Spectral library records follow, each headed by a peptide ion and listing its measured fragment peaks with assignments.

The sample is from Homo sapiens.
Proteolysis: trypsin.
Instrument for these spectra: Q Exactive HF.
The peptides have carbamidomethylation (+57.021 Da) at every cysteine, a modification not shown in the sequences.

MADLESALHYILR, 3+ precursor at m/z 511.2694
> 175.091 | 1000 = a2
> 175.117 | 430 = y1
> 176.092 | 87 = a2 isotope
> 187.071 | 109 = internal AD
> 187.143 | 150
> 199.072 | 78
> 201.123 | 839 = internal DL-CO
> 203.084 | 318 = b2
> 210.149 | 294
> 215.138 | 154 = internal LE-CO
> 226.145 | 106
> 227.174 | 87 = internal IL
> 229.119 | 290 = internal DL
> 243.132 | 139 = internal LE
> 288.203 | 154 = y2
> 300.156 | 126 = internal ADL
> 301.130 | 78 = internal HY
> 318.110 | 238 = b3
> 331.748 | 76
> 337.211 | 125
> 351.212 | 312 = y5++
> 358.158 | 105 = internal DLE
> 401.284 | 263 = y3
> 407.754 | 81 = y6++
> 414.211 | 83 = internal LHY
> 486.784 | 217 = y8++
> 498.219 | 98
> 542.305 | 135 = y9-H2O++
> 551.306 | 102 = y9++
> 564.343 | 716 = y4
> 607.847 | 76 = y10++
> 665.871 | 79
> 701.411 | 938 = y5
> 814.505 | 448 = y6
> 885.522 | 346 = y7
> 886.545 | 168
> 972.546 | 762 = y8
> 1083.576 | 83 = y9-H2O
> 1101.601 | 450 = y9
> 1102.621 | 228
Estimated probability: 99%